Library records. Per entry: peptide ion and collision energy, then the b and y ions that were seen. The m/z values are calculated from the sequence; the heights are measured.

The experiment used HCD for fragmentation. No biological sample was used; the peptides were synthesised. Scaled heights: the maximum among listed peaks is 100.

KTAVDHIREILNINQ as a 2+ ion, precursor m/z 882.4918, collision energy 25
147.08 12 y1
230.15 2 b2
261.12 36 y2
301.19 2 b3
374.20 10 y3
400.26 8 b4
488.25 15 y4
515.28 33 b5
525.79 1 b9 2+
582.33 3 b10 2+
601.33 9 y5
638.87 8 b11 2+
652.34 5 b6
695.89 46 b12 2+
714.41 2 y6
752.44 84 b13 2+
765.43 10 b7
767.92 6 y13 2+
809.46 100 b14 2+
818.44 29 y14 2+
843.46 1 y7
921.53 3 b8
999.56 9 y8
1050.57 4 b9
1112.64 5 y9
1163.65 12 b10
1249.70 21 y10
1276.74 13 b11
1364.73 5 y11
1390.78 5 b12
1503.86 4 b13

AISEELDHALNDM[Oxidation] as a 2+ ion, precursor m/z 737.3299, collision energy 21
166.05 42 y1
185.13 34 b2
272.16 9 b3
281.08 63 y2
395.12 87 y3
401.20 11 b4
508.21 12 y4
530.25 20 b5
645.27 53 y11 2+
654.81 21 b12 2+
831.33 12 y7
895.42 16 b8
944.41 34 y8
966.45 16 b9
1073.46 22 y9
1079.54 100 b10
1193.58 50 b11
1289.53 51 y11
1308.61 39 b12

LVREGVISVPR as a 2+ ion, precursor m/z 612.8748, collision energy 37
175.12 68 y1
213.16 31 b2
272.17 72 y2
369.26 34 b3
371.24 13 y3
384.24 4 b7 2+
427.76 8 b8 2+
458.27 34 y4
506.80 31 y9 2+
555.32 8 b5
556.33 23 y10 2+
571.36 41 y5
654.39 30 b6
670.42 15 y6
727.45 80 y7
767.48 23 b7
854.51 86 b8
856.49 100 y8
953.58 70 b9
1050.63 8 b10

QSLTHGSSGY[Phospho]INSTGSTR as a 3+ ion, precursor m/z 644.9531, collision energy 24
175.12 2 y1
216.10 7 b2
304.65 2 y6 2+
329.18 2 b3
361.68 13 y7 2+
363.20 6 y3
418.22 12 y8 2+
420.22 50 y4
521.27 49 y5
549.72 55 b10 2+
568.24 5 y10 2+
606.26 15 b11 2+
608.30 70 y6
611.76 8 y11 2+
655.27 3 y12 2+
663.28 24 b12 2+
683.79 5 y13 2+
706.80 9 b13 2+
711.34 2 b7
722.34 100 y7
752.31 7 y14 2+
802.84 6 y15 2+
835.43 17 y8
855.40 2 b9
859.38 18 y16 2+
902.90 16 y17 2+
1098.43 9 b10
1135.48 2 y10

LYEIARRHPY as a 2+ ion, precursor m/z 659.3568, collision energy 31
182.08 10 y1
277.15 20 b2
279.13 100 y2
406.20 15 b3
416.19 19 y3
451.76 13 b7 2+
456.76 47 y7 2+
520.29 39 b8 2+
521.28 10 y8 2+
568.82 7 b9 2+
572.29 12 y4
602.81 9 y9 2+
746.42 7 b6
902.52 21 b7
1041.56 5 y8

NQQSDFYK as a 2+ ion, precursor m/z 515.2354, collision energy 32
147.11 69 y1
243.11 60 b2
310.18 69 y2
371.17 10 b3
457.24 54 y3
572.27 38 y4
659.30 100 y5
787.36 77 y6

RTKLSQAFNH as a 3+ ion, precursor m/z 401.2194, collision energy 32
156.08 100 y1
209.10 2 y3 2+
250.17 21 b4 2+
258.16 14 b2
270.12 37 y2
293.69 8 b5 2+
357.72 2 b6 2+
386.25 56 b3
393.24 5 b7 2+
417.19 23 y3
466.77 3 b8 2+
488.23 44 y4
499.34 20 b4
523.79 5 b9 2+
586.37 6 b5
616.28 4 y5
703.32 13 y6
714.43 5 b6
785.46 5 b7
816.40 1 y7
932.53 2 b8

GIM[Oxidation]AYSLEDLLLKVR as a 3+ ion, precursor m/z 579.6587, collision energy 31
171.11 65 b2
175.12 23 y1
258.19 5 y4 2+
274.19 19 y2
314.73 6 y5 2+
318.15 78 b3
371.27 13 y6 2+
389.19 12 b4
402.28 39 y3
428.78 11 y7 2+
493.31 18 y8 2+
515.37 53 y4
549.85 43 y9 2+
593.36 98 y10 2+
628.45 44 y5
674.90 95 y11 2+
710.41 100 y12 2+
741.53 27 y6
783.93 82 y13 2+
856.56 51 y7
985.60 57 y8
996.43 4 b9
1098.69 24 y9
1185.72 42 y10
1348.78 11 y11